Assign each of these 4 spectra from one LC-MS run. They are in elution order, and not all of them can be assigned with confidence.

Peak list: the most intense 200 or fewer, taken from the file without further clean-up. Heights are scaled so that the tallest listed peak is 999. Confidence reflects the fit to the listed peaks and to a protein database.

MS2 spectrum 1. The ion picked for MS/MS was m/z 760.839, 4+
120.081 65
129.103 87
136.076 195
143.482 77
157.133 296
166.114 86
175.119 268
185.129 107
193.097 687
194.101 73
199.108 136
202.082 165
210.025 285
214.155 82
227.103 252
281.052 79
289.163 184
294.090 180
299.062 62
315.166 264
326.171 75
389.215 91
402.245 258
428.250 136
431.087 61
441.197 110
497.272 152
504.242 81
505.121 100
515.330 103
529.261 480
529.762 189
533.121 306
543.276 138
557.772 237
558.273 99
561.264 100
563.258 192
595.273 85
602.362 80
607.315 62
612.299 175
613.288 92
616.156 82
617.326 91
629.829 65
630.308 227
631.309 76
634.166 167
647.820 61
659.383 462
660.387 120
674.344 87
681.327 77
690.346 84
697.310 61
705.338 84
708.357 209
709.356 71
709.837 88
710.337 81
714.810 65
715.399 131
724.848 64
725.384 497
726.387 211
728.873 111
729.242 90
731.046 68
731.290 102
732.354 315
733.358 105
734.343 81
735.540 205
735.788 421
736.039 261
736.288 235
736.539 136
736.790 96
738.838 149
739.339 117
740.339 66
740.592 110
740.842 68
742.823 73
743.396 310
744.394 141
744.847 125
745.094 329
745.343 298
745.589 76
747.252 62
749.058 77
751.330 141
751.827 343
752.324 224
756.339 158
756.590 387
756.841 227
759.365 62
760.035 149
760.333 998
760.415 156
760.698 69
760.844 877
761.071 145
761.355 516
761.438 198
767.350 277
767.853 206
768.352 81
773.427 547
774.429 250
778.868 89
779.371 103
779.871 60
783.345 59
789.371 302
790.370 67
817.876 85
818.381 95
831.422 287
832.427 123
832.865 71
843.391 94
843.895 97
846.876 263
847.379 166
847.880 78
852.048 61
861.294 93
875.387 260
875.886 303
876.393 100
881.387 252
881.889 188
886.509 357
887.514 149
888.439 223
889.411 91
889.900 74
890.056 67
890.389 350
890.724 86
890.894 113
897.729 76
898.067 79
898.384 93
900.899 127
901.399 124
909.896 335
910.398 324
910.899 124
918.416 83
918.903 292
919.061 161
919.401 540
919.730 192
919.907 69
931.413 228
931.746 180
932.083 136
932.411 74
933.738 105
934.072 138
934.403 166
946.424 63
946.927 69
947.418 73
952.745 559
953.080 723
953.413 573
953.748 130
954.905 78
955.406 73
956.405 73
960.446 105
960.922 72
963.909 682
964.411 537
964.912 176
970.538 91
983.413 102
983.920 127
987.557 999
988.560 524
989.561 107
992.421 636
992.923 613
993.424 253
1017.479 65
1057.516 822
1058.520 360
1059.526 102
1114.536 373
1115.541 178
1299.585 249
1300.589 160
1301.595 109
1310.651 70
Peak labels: y1 = 175.119; y3 = 389.215; y4 = 504.242; y5 = 617.326; y6 = 732.354; y7 = 831.422; y9 = 1057.516; y9++ = 529.261; y24+++ = 919.401; b8 = 931.413; b12++ = 709.837; b13++ = 767.350; b14++ = 817.876; b15++ = 875.387; b16++ = 918.903; b17++ = 992.421; b16-H2O++ = 909.896; b17-H2O++ = 983.413; precursor-CH4SO++++ = 744.847; precursor-H2O++++ = 756.339; precursor-NH3++++ = 756.590; precursor++++ = 760.844; internal PEV = 326.171; internal PEVD = 441.197; imm Y = 136.076; y9++ M+1 = 529.762; b12++ M+1 = 710.337; y6 M+1 = 733.358; precursor-CH4SO++++ M+1 = 745.094; precursor-CH4SO++++ M+2 = 745.343; precursor-CH4SO++++ M+3 = 745.589; precursor-NH3++++ M+1 = 756.841; b13++ M+1 = 767.853; b13++ M+2 = 768.352; b14++ M+1 = 818.381; y7 M+1 = 832.427; b15++ M+1 = 875.886; b15++ M+2 = 876.393; b16-H2O++ M+1 = 910.398; b16-H2O++ M+2 = 910.899; y24+++ M+1 = 919.730; b8 M+1 = 932.411; b17-H2O++ M+1 = 983.920; b17++ M+1 = 992.923; b17++ M+2 = 993.424; y9 M+1 = 1058.520; y9 M+2 = 1059.526
Candidate peptides:
  (+57.02)-RALTSDDDRPYADTDSM(+15.99)PEVDLDVDR: 25%
  RALTSDDD(+57.02)RPYADTDSM(+15.99)PEVDLDVDR: 15%
  RALTSD(+57.02)DDRPYADTDSM(+15.99)PEVDLDVDR: 15%
  RALTSDD(+57.02)DRPYADTDSM(+15.99)PEVDLDVDR: 15%
Too few site-determining ions to place the modification firmly.

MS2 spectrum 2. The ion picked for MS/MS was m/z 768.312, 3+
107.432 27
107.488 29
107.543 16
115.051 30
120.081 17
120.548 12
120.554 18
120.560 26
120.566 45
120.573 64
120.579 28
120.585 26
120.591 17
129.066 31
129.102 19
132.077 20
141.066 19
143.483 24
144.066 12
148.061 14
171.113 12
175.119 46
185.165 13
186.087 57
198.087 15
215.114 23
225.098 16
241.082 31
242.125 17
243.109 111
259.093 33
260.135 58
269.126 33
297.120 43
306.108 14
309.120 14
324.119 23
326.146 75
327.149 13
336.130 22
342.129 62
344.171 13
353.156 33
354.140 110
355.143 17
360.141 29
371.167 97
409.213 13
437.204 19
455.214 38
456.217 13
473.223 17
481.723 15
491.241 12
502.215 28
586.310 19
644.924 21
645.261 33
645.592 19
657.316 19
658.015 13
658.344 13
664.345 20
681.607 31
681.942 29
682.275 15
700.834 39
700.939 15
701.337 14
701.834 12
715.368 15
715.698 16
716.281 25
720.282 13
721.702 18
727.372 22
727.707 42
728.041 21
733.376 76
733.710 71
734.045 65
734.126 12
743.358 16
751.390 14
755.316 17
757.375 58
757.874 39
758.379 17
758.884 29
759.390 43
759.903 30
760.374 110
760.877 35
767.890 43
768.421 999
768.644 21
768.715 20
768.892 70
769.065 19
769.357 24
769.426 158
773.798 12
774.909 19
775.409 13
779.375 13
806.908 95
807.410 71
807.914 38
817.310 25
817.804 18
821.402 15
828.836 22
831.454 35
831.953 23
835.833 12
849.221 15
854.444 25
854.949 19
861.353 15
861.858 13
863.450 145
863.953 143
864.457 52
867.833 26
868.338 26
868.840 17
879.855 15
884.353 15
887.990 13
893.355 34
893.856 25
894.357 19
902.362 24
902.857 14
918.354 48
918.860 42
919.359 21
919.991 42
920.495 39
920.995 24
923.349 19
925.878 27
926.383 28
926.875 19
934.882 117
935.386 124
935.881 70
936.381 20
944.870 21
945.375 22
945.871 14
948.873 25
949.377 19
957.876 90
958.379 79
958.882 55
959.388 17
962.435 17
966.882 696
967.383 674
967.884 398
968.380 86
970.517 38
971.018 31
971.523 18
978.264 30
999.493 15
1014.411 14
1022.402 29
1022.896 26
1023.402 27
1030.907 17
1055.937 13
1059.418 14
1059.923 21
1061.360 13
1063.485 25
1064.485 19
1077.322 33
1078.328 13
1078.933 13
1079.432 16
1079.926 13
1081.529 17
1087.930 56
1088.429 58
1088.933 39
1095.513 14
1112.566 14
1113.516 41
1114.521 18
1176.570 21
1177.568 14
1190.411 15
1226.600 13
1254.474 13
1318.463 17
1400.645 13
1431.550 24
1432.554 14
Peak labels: y1 = 148.061; y6 = 849.221; y7 = 978.264; y8 = 1077.322; y9 = 1190.411; y11 = 1318.463; y12 = 1431.550; b2 = 129.066; b3 = 186.087; b4 = 243.109; b5 = 371.167; b13 = 1113.516; b14 = 1226.600; y2-H2O = 259.093; y3-CH4SO = 360.141; y11-CH4SO = 1254.474; b4-H2O = 225.098; b5-H2O = 353.156; b5-NH3 = 354.140; b13-H2O = 1095.513; a4 = 215.114; b5-NH3 M+1 = 355.143; y8 M+1 = 1078.328; b13 M+1 = 1114.521; y12 M+1 = 1432.554
Candidate peptides:
  GAGGQPTTSDLGAIVEEEEM(+15.99)EE plus a calcium ion in place of two protons (+37.947 Da), site not determined: 40%

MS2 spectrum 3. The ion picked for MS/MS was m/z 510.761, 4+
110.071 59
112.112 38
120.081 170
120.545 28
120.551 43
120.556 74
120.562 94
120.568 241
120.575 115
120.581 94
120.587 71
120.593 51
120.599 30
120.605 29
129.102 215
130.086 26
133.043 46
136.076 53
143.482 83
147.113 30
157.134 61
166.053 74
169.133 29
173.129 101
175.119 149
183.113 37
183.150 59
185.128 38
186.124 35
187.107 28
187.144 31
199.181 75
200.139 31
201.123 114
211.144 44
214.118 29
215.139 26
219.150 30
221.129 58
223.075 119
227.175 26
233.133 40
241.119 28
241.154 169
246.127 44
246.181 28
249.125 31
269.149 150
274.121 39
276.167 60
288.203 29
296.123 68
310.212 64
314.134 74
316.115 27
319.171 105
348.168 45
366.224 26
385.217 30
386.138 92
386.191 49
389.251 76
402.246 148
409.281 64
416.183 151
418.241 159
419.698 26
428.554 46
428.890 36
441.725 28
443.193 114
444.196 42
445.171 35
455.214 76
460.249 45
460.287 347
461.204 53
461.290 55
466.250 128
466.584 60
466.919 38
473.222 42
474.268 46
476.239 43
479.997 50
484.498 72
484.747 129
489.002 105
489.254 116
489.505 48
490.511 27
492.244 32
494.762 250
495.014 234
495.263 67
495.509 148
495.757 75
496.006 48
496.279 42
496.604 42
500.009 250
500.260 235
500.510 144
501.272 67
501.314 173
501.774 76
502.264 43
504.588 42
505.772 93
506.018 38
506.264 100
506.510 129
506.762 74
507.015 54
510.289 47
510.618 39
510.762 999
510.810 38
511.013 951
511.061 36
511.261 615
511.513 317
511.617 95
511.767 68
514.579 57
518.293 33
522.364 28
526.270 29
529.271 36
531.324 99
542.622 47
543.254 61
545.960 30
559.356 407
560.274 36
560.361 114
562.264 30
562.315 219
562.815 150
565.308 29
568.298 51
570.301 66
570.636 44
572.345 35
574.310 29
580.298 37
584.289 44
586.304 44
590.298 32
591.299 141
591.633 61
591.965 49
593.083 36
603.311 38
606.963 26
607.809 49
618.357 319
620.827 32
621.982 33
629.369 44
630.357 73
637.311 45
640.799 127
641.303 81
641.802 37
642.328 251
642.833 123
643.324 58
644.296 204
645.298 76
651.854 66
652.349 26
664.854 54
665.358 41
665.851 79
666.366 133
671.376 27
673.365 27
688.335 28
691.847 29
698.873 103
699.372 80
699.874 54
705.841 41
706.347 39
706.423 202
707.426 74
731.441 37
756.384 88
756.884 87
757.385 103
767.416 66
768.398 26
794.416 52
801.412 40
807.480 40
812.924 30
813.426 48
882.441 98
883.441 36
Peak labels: y1 = 175.119; y2 = 288.203; y3 = 402.246; y4 = 501.314; y5 = 630.357; y6 = 767.416; y7 = 882.441; y7++ = 441.725; y8++ = 505.772; y9++ = 562.315; y10++ = 642.328; y10+++ = 428.554; y11++ = 698.873; y11+++ = 466.250; y12++ = 756.384; y12+++ = 504.588; y13++ = 812.924; y14+++ = 591.299; b2 = 269.149; b3 = 416.183; b4 = 529.271; b5 = 644.296; b6 = 757.385; b10++ = 637.311; b11++ = 705.841; y3-NH3 = 385.217; b5-CH4SO = 580.298; a1 = 112.112; a2 = 241.154; a4 = 501.272; precursor-CH4SO++++ = 494.762; precursor-H2O++++ = 506.264; precursor-NH3++++ = 506.510; precursor++++ = 510.762; imm H = 110.071; imm C(cam) = 133.043; y10+++ M+1 = 428.890; y11+++ M+1 = 466.584; y11+++ M+2 = 466.919; precursor-CH4SO++++ M+1 = 495.014; precursor-CH4SO++++ M+2 = 495.263; precursor-NH3++++ M+1 = 506.762; precursor-NH3++++ M+2 = 507.015; precursor++++ M+1 = 511.013; precursor++++ M+2 = 511.261; precursor++++ M+3 = 511.513; y9++ M+1 = 562.815; y14+++ M+1 = 591.633; y14+++ M+2 = 591.965; y10++ M+1 = 642.833; b5 M+1 = 645.298; y11++ M+1 = 699.372; y11++ M+2 = 699.874; b11++ M+1 = 706.347; y12++ M+1 = 756.884; y13++ M+1 = 813.426; y7 M+1 = 883.441
Candidate peptides:
  (+26.02)-IEM(+15.99)LDLC(+57.02)LKDHEVNIR: 85%
Intensity explained: 44%
Species: Caenorhabditis elegans

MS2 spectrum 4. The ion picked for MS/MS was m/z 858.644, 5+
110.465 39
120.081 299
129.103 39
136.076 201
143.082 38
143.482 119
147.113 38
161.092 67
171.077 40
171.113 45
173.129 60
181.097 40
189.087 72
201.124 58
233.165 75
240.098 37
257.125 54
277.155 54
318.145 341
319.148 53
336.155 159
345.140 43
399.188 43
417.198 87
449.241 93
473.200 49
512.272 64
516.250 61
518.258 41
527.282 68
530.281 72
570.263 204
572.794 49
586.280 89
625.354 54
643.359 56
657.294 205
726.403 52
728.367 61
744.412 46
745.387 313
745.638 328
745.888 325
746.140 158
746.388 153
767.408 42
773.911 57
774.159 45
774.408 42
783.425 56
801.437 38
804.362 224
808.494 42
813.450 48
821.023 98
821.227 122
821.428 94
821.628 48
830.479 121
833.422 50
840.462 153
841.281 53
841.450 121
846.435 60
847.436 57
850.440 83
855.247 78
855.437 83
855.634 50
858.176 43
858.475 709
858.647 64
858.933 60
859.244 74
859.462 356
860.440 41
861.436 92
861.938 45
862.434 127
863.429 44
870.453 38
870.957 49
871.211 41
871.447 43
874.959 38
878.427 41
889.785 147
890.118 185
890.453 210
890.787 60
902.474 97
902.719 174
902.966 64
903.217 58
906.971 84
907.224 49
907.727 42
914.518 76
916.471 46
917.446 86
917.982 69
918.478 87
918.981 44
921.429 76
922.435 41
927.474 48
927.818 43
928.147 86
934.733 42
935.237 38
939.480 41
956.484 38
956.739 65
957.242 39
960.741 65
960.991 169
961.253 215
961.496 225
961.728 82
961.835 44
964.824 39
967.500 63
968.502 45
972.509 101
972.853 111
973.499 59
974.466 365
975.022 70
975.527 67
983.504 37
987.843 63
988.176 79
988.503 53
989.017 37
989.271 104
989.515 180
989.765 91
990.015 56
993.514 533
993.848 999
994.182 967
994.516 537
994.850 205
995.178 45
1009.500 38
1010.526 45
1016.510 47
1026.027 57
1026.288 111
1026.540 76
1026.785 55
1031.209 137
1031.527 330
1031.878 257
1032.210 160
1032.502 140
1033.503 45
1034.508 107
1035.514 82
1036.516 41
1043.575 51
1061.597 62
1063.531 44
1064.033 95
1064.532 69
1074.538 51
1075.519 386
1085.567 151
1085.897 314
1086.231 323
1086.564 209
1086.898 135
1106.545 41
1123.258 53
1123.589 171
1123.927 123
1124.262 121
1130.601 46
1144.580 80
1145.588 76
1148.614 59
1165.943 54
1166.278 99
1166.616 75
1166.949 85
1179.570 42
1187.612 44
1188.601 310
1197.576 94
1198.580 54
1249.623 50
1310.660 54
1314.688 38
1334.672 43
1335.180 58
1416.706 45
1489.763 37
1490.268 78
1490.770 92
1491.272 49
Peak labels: y1 = 147.113; y7 = 860.440; y8 = 974.466; y9++ = 516.250; y10 = 1144.580; y10++ = 572.794; y12 = 1314.688; y19++ = 1063.531; y24+++ = 889.785; y25+++ = 927.474; y27++ = 1489.763; y27+++ = 993.514; y28+++ = 1031.209; y29+++ = 1085.567; y30+++ = 1123.258; y31+++ = 1165.943; b2 = 189.087; b3 = 336.155; b4 = 449.241; b8 = 921.429; b9 = 1034.508; b10 = 1197.576; b11 = 1310.660; b20++ = 1130.601; y1-H2O = 129.103; y9-CH4SO = 967.500; y19-CH4SO++ = 1031.527; b2-H2O = 171.077; b3-H2O = 318.145; b5-H2O = 518.258; b9-H2O = 1016.510; b10-H2O = 1179.570; a2 = 161.092; internal SEQ = 345.140; internal SEQQ = 473.200; imm F = 120.081; imm Y = 136.076; b3-H2O M+1 = 319.148; y7 M+1 = 861.436; y24+++ M+1 = 890.118; y24+++ M+2 = 890.453; y24+++ M+3 = 890.787; b8 M+1 = 922.435; y9-CH4SO M+1 = 968.502; y27+++ M+1 = 993.848; y27+++ M+2 = 994.182; y27+++ M+3 = 994.516; b9 M+1 = 1035.514; b9 M+2 = 1036.516; y19++ M+1 = 1064.033; y19++ M+2 = 1064.532; y29+++ M+1 = 1085.897; y29+++ M+2 = 1086.231; y29+++ M+3 = 1086.564; y30+++ M+1 = 1123.589; y30+++ M+2 = 1123.927; y30+++ M+3 = 1124.262; y10 M+1 = 1145.588; y31+++ M+1 = 1166.278; y31+++ M+2 = 1166.616; y31+++ M+3 = 1166.949; b10 M+1 = 1198.580; y27++ M+1 = 1490.268; y27++ M+2 = 1490.770; y27++ M+3 = 1491.272
Candidate peptides:
  STFLSEQQLYLPTLGIENKPHVAFEMGLLGNSGM(+15.99)FFKK at M+1: 75%
  STFLSEQQLYLPTLGIEN(+0.98)KPHVAFEMGLLGNSGM(+15.99)FFKK: 15%
A deamidated peptide is hard to tell from a heavier isotope of the unmodified one.
Species: Caenorhabditis elegans

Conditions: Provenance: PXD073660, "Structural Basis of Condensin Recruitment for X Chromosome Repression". This sample is of Caenorhabditis elegans origin. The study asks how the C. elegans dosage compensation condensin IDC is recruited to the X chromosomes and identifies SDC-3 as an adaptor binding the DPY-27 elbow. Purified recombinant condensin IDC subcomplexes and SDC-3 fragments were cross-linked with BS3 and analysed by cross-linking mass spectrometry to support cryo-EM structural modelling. Proteins were cut into peptides with trypsin. Run on Orbitrap Ascend.